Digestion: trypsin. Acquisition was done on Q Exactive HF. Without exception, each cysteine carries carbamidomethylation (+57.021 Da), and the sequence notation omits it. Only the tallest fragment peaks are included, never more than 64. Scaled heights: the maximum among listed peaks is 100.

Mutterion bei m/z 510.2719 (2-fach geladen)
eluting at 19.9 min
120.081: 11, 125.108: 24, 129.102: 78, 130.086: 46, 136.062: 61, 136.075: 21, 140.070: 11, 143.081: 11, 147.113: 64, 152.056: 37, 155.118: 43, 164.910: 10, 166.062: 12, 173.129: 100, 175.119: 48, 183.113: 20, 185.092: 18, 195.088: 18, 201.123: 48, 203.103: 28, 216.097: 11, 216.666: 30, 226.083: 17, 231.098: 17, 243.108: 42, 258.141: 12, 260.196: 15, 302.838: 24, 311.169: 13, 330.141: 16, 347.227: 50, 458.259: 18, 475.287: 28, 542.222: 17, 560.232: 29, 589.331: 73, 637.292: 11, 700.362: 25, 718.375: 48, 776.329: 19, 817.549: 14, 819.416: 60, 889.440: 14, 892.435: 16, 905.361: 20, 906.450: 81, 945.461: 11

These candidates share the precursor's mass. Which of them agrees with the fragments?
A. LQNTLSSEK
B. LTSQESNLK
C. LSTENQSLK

Choice C (LSTENQSLK). Number of matched b and y ions: 2 for A, 4 for B and 9 for C.

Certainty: 0.99
Fragment matches:
m/z 129.102: y1-H2O
m/z 130.086: y1-NH3
m/z 147.113: y1
m/z 173.129: a2
m/z 183.113: b2-H2O
m/z 201.123: b2
m/z 203.103: internal TE-CO
m/z 216.097: internal QS
m/z 231.098: internal TE
m/z 243.108: internal NQ
m/z 260.196: y2
m/z 330.141: internal NQS
m/z 347.227: y3
m/z 458.259: y4-NH3
m/z 475.287: y4
m/z 589.331: y5
m/z 700.362: y6-H2O
m/z 718.375: y6
m/z 819.416: y7
m/z 906.450: y8